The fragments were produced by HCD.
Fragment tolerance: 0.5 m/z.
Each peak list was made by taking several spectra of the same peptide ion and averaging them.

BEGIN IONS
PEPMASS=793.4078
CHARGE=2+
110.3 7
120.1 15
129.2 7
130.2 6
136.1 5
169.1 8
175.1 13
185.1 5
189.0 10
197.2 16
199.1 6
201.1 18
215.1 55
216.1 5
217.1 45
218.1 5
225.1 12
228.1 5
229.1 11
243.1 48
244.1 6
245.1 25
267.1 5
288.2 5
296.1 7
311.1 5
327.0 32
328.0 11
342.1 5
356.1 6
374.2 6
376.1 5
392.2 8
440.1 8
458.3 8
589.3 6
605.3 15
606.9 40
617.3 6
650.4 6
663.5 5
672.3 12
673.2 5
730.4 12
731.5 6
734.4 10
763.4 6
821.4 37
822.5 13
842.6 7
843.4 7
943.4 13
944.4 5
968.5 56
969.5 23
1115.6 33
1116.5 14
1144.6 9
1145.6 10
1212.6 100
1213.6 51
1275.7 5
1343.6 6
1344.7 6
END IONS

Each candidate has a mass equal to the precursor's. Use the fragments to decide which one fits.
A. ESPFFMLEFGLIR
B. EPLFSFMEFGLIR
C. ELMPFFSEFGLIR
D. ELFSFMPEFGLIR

Choice C, ELMPFFSEFGLIR. b and y ions with a match: 6 for A, 5 for B, 14 for C and 8 for D.

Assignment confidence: near certain, 99%
Peak identities: F immonium 120.1 | y1+ 175.1 | a2+ 215.1 | b2-H2O+ 225.1 | b2+ 243.1 | y2+ 288.2 | b3-H2O+ 356.1 | b3+ 374.2 | y4+ 458.3 | y5+ 605.3 | y10++ 606.9 | y11-H2O++ 663.5 | y11++ 672.3 | y6+ 734.4 | y7+ 821.4 | y7+ 13C 822.5 | y8+ 968.5 | y8+ 13C 969.5 | y9+ 1115.6 | y9+ 13C 1116.5 | y10+ 1212.6 | y10+ 13C 1213.6 | y11+ 1343.6 | y11+ 13C 1344.7